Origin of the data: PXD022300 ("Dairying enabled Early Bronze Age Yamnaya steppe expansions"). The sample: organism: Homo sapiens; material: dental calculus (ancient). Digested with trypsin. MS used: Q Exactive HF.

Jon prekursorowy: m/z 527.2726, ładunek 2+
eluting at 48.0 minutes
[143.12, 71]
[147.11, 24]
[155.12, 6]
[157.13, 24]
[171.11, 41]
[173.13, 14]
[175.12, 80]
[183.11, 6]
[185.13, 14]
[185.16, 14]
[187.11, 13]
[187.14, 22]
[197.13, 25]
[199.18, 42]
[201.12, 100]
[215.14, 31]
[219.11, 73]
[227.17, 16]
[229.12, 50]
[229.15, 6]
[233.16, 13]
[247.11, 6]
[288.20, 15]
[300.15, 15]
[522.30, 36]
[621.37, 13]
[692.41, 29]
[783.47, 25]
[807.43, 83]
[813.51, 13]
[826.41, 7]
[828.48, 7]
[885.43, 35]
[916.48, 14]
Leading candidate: M[+15.9949]VDAVSFLR - 0.99
Mods: oxidation on M1
Chemical formula: C46H76N12O14S
Calculated monoisotopic mass: 1052.5325 Da
Mass error: -1.7 ppm
Share of listed intensity explained: 35%
Cleavages seen: 6 of 8
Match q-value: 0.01
Explained peaks: 175.12 [y1], 183.11 [b2-CH4SO], 219.11 [a2], 247.11 [b2], 288.20 [y2], 522.30 [y4], 621.37 [y5], 692.41 [y6], 807.43 [y7]